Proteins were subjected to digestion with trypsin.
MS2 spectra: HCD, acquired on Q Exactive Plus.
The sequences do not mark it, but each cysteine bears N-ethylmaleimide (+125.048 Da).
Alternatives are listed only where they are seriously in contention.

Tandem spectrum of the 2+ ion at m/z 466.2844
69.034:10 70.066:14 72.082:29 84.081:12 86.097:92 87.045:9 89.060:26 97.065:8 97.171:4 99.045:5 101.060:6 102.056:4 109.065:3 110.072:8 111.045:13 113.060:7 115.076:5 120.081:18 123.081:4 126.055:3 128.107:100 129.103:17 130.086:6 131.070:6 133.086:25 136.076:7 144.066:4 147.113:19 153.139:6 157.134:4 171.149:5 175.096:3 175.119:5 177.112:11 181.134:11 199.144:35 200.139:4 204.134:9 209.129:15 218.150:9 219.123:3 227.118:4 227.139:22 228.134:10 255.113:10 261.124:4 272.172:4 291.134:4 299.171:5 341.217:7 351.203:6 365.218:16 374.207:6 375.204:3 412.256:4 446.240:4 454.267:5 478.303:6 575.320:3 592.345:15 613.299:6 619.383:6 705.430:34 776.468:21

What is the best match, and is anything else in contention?
[+42.0106]-LALNIFAK (90%)

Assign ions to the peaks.
84.081	imm. K-NH3
86.097	imm. L/I
120.081	imm. F
128.107	a1
129.103	y1-H2O
130.086	y1-NH3
147.113	y1
199.144	a2
200.139	y2-H2O
209.129	b2-H2O
218.150	y2
227.139	b2
228.134	internal LN
299.171	internal ALN
341.217	internal LNI
365.218	y3
375.204	internal NIF
412.256	internal ALNI
446.240	internal NIFA
454.267	b4
478.303	y4
575.320	y5-NH3
592.345	y5
705.430	y6
776.468	y7